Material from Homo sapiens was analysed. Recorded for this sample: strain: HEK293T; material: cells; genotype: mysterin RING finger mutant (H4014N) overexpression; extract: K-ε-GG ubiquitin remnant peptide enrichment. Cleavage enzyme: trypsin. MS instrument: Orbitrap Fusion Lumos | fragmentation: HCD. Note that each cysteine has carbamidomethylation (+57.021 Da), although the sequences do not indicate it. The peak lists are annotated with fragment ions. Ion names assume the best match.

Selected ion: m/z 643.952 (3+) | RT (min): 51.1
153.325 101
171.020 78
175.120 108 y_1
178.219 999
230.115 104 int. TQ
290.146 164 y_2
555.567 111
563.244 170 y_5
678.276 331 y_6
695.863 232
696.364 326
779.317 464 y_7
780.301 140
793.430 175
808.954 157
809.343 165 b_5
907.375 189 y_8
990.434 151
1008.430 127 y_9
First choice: CK[GG]QMFLTQTDTGDDR (prob. 0.99)
PTMs: a diglycine remnant of ubiquitin on K2
Formula: C77H124N24O30S2
Calculated monoisotopic mass: 1928.8357 Da
Order not fixed by the main ion series: C1-F5, T11-D13